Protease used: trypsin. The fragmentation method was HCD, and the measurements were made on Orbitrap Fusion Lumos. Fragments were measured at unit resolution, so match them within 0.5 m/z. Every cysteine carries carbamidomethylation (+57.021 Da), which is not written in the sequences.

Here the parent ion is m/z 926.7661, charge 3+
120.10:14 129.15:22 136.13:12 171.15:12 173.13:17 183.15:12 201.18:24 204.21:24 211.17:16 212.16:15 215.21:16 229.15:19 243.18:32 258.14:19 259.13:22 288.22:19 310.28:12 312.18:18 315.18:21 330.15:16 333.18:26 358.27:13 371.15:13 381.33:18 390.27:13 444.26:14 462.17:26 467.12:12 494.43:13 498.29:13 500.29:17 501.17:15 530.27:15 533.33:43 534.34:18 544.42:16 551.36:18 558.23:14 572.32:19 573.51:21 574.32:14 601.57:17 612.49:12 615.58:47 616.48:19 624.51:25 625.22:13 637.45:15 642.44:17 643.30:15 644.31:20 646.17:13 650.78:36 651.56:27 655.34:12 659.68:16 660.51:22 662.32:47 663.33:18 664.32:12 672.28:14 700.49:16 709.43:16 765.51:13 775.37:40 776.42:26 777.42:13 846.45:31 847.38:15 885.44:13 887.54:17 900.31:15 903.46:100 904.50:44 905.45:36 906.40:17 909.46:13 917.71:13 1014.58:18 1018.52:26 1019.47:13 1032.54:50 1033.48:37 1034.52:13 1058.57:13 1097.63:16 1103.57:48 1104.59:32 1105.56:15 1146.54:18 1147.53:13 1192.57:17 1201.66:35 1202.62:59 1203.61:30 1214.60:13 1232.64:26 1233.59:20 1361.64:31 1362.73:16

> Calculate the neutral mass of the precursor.
Using (m/z − 1.00728) × 3, the mass is 2777.276 Da.

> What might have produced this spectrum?
LEM(+15.99)EKEELQTAVEEAEGALEAEEGK, 99%

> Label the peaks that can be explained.
- y1-H2O, 129.15
- y2, 204.21
- a2, 215.21
- b2, 243.18
- y3, 333.18
- b3, 390.27
- y4, 462.17
- y5, 533.33
- y5 isotope, 534.34
- b10++, 624.51
- y6-H2O, 644.31
- y6, 662.32
- y6 isotope, 663.33
- b12-H2O++, 700.49
- b12++, 709.43
- y7, 775.37
- y8, 846.45
- y8 isotope, 847.38
- y9-H2O, 885.44
- y9, 903.46
- y9 isotope, 904.50
- b8, 1018.52
- b8 isotope, 1019.47
- y10, 1032.54
- y10 isotope, 1033.48
- y11, 1103.57
- y11 isotope, 1104.59
- b9, 1146.54
- b9 isotope, 1147.53
- b22-H2O++ or y12-H2O, 1214.60
- y12, 1232.64
- y12 isotope, 1233.59
- y13, 1361.64
- y13 isotope, 1362.73

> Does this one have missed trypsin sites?
The peptide has 1, after K5.

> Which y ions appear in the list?
y2, y3, y4, y5, y6, y7, y8, y9, y10, y11, y12 and y13.

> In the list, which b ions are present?
b2, b3, b8, b9, b10 and b12.

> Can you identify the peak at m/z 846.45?
The identity of the m/z 846.45 peak is y8: the last 8 residues (ALEAEEGK), charge 1+.